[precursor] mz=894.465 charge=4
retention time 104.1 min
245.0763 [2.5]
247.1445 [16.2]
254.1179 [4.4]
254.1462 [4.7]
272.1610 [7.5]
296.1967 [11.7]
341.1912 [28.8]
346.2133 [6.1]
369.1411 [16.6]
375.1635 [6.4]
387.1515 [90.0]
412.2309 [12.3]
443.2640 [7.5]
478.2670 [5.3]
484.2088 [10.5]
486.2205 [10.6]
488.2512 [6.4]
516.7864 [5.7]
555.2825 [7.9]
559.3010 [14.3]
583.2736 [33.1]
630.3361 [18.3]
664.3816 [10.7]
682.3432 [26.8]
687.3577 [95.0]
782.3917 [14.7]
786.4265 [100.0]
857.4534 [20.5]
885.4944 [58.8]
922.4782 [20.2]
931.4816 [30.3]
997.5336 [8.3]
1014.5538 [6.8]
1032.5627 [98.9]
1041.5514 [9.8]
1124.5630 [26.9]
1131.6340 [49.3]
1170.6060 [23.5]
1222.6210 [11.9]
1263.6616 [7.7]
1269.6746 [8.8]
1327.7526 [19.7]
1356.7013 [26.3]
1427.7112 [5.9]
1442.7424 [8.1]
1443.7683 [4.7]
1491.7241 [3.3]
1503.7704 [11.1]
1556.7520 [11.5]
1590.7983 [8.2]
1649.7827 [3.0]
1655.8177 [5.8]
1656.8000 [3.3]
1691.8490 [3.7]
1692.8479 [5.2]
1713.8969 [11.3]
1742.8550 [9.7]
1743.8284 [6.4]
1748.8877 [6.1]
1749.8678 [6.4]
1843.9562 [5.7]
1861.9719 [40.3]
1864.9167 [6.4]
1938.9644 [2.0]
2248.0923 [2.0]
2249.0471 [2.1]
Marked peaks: 341.1912 -> y3, 412.2309 -> y4, 559.3010 -> y5, 630.3361 -> y6, 687.3577 -> y7, 786.4265 -> y8, 885.4944 -> y9, 1032.5627 -> y10, 516.7864 -> y10++, 1131.6340 -> y11, 1327.7526 -> y13, 664.3816 -> y13++, 1713.8969 -> y17, 857.4534 -> y17++, 1263.6616 -> y24++, 272.1610 -> b3, 1861.9719 -> b17, 931.4816 -> b17++, 2248.0923 -> b21, 1124.5630 -> b21++, 1222.6210 -> b23++, 254.1462 -> b3-H2O, 488.2512 -> b5-H2O, 1843.9562 -> b17-H2O, 922.4782 -> b17-H2O++, 245.0763 -> int. ED, 247.1445 -> int. VF, 296.1967 -> int. PVV, 346.2133 -> int. VVF, 387.1515 -> int. PSSD, 443.2640 -> int. PVVF, 583.2736 -> int. PSSDPV
Proposed sequence: IGTSFSVEDISDIRELVPSSDPVVFVVGAFAHGK
Confidence in the match: very likely, 90%
PTMs: none; Bond coverage: 13 of 33; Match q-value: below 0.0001; From protein: Ribosomal RNA small subunit methyltransferase NEP1 (Emg1, O35130); Protein's organism: Mus musculus; Order taken from the database: I1-T3, S4-I10, S11-V17, P18-D21, P22-V23, H32-K34

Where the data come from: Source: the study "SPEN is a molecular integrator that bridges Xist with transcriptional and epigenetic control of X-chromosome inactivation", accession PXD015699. The sample analysed here came from Mus musculus. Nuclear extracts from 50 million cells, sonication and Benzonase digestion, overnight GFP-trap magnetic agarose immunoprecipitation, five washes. Sample conditions: material: nuclear extract; extract: GFP-trap immunoprecipitate. For digestion, trypsin was used. Fragmentation: HCD; instrument: Q Exactive HF-X.